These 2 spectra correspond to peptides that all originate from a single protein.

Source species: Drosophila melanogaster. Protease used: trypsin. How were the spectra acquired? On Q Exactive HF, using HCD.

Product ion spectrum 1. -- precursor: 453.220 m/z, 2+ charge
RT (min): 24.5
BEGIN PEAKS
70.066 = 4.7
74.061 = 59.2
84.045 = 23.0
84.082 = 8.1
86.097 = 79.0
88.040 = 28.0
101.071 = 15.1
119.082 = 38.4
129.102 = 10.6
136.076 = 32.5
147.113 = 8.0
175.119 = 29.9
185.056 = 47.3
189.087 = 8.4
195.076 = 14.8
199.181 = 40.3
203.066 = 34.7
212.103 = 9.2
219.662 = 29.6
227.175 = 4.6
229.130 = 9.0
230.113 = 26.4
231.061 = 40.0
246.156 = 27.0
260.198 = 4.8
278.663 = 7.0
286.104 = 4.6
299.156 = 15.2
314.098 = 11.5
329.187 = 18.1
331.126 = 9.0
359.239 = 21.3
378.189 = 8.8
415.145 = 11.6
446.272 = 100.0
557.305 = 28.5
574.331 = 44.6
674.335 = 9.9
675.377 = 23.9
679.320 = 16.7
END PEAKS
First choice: DDTQSLAR - firm, 99%
Explained peaks: 74.061 -> immonium T | 84.045 -> immonium Q-NH3 | 86.097 -> immonium L/I | 88.040 -> a1 | 101.071 -> immonium Q | 175.119 -> y1 | 203.066 -> a2 | 212.103 -> int(TQ-H2O) | 229.130 -> y2-NH3 | 230.113 -> int(TQ) | 231.061 -> b2 | 246.156 -> y2 | 278.663 -> y5-H2O++ | 314.098 -> b3-H2O | 329.187 -> y6-H2O++ | 359.239 -> y3 | 446.272 -> y4 | 557.305 -> y5-NH3 | 574.331 -> y5 | 675.377 -> y6

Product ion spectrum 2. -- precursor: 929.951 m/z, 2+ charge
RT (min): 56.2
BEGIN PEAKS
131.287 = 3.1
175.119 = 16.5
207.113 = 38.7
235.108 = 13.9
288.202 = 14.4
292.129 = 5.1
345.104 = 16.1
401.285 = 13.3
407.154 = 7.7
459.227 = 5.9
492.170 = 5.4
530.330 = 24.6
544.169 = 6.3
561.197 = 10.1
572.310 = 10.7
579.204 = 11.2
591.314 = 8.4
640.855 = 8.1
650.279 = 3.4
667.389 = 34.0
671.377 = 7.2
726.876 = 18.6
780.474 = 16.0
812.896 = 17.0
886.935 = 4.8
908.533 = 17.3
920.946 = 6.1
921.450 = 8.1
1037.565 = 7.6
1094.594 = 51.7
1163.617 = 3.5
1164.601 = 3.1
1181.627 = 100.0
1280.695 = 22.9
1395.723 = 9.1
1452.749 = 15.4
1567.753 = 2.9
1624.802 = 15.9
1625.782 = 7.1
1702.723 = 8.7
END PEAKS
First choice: SFGDGDVSGEQLHEILR - firm, 99%
Explained peaks: 175.119 -> y1 | 207.113 -> a2 | 235.108 -> b2 | 288.202 -> y2 | 292.129 -> b3 | 345.104 -> int(GDGD) | 401.285 -> y3 | 407.154 -> b4 | 530.330 -> y4 | 561.197 -> b6-H2O | 579.204 -> b6 | 591.314 -> y10++ | 640.855 -> y11++ | 667.389 -> y5 | 726.876 -> y13++ | 780.474 -> y6 | 812.896 -> y15++ | 908.533 -> y7 | 920.946 -> precursor-H2O++ | 921.450 -> precursor-H2O++ isotope | 1037.565 -> y8 | 1094.594 -> y9 | 1163.617 -> y10-H2O | 1164.601 -> y10-NH3 | 1181.627 -> y10 | 1280.695 -> y11 | 1395.723 -> y12 | 1452.749 -> y13 | 1624.802 -> y15

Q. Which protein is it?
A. Glycerol-3-phosphate dehydrogenase (Gpo1, Q7K569).

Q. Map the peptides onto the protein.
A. DDTQSLAR (404-411), SFGDGDVSGEQLHEILR (648-664).

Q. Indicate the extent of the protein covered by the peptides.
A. 25 of its 724 residues (3%).